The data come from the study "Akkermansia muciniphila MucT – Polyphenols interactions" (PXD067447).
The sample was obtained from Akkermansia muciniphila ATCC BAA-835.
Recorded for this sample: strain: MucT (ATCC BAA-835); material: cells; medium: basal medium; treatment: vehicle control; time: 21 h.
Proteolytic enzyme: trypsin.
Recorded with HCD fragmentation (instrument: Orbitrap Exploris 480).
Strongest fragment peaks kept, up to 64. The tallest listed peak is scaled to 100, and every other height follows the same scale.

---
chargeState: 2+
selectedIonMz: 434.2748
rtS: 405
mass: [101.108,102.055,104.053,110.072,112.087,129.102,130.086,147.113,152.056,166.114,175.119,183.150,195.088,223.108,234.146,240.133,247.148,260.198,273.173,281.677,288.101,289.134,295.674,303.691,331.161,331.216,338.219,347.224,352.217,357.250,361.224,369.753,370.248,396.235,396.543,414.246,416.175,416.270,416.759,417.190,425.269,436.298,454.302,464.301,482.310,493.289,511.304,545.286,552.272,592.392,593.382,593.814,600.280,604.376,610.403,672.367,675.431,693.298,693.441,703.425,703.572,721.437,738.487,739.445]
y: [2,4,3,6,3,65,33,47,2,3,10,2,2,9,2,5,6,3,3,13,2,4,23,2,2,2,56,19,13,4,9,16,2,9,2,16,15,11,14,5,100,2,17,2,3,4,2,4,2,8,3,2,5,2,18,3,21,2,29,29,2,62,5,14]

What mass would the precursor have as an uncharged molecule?
Evaluating 2 × (m/z − 1.00728) gives 866.535 Da.

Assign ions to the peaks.
| m/z | ion |
|---|---|
| 101.108 | imm. K |
| 102.055 | a1 |
| 112.087 | imm. R-NH3 |
| 129.102 | y1-H2O |
| 130.086 | y1-NH3 |
| 147.113 | y1 |
| 240.133 | b2-H2O |
| 247.148 | b4-H2O^2+ |
| 260.198 | y2 |
| 295.674 | b5-H2O^2+ |
| 352.217 | b6-H2O^2+ |
| 357.250 | y3 |
| 361.224 | b6^2+ |
| 369.753 | y6^2+ |
| 396.235 | b3-H2O |
| 414.246 | b3 |
| 425.269 | p-H2O^2+ |
| 454.302 | y4 |
| 464.301 | internal RPPL |
| 493.289 | b4-H2O |
| 511.304 | b4 |
| 593.382 | y5-NH3 |
| 610.403 | y5 |
| 693.441 | a6 |
| 703.425 | b6-H2O |
| 721.437 | b6 |

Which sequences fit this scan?
EKRPPLK - 0.99